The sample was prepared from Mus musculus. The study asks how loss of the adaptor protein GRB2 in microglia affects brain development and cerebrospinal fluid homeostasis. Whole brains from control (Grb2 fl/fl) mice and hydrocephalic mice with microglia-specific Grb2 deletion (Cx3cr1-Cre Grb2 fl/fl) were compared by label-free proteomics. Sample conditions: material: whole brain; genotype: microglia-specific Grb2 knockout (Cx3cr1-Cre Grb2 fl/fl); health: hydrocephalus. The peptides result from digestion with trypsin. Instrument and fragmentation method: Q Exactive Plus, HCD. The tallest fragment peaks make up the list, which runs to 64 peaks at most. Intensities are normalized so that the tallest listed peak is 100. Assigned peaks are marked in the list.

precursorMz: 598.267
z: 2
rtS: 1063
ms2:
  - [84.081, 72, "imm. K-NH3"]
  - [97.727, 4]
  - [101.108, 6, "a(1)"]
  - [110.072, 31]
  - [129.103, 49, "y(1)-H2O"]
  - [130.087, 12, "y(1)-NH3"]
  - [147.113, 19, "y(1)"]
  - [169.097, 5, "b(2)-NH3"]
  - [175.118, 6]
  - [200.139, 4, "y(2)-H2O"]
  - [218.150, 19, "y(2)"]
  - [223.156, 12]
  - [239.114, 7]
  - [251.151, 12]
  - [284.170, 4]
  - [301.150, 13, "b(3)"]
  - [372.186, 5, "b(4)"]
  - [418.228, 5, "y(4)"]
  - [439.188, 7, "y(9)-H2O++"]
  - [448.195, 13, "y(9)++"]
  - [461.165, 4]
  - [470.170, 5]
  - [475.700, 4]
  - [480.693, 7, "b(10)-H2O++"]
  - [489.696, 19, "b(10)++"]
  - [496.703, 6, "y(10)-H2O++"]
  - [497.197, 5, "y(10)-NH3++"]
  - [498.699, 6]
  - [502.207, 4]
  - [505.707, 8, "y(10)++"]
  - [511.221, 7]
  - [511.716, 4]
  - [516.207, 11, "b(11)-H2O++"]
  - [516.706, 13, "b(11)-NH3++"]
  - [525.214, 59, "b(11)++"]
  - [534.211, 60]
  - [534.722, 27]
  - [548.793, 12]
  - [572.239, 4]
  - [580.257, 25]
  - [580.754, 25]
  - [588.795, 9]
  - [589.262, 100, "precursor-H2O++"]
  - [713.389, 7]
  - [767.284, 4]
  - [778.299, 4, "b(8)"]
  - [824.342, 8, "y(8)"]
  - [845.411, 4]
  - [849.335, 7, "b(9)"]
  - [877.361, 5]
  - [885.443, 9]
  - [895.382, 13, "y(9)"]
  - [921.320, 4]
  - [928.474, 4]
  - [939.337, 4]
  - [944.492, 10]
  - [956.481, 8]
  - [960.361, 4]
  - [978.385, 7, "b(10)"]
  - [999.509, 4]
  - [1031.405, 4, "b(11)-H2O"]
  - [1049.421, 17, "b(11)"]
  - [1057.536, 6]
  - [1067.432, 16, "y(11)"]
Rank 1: KGDAPAAEAEAK with a calcium ion in place of two protons (+37.947 Da) (unlocalised) (0.90)
Taxon: Mus musculus; Neutral mass: 1194.519 Da